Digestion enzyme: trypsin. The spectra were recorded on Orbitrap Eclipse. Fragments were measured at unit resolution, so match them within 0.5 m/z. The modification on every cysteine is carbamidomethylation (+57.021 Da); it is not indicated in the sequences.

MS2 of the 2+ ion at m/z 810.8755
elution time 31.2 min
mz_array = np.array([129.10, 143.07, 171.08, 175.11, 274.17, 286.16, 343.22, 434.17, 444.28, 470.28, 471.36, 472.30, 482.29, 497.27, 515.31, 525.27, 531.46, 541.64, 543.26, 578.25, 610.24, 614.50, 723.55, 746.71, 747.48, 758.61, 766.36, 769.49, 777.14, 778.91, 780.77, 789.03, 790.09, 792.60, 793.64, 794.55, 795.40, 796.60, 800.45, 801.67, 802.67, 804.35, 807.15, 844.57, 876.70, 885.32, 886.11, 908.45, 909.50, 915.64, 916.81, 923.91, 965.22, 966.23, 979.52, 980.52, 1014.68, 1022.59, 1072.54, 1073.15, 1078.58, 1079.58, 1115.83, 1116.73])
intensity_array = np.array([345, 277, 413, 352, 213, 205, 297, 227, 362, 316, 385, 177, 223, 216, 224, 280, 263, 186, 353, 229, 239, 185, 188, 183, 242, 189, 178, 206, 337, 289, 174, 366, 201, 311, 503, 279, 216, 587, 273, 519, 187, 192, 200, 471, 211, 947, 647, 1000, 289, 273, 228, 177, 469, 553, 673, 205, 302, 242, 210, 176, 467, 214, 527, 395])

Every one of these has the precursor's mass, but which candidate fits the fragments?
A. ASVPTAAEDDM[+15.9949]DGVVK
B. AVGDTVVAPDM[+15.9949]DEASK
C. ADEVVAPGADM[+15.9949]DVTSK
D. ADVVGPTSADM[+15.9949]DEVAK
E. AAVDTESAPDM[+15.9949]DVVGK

Answer: B (AVGDTVVAPDM[+15.9949]DEASK). A count of matched b and y ions gives 1 for A, 9 for B, 3 for C, 2 for D and 3 for E.

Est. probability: 0.99
Matched peaks: 434.17 y4, 908.45 y8, 979.52 y9, 1078.58 y10, 171.08 b2, 343.22 b4, 444.28 b5, 543.26 b6, 1072.54 b11, 129.10 y1-H2O, 525.27 b6-H2O, 515.31 a6, 614.50 a7, 801.67 precursor-H2O^2, 909.50 y8+i, 980.52 y9+i, 1079.58 y10+i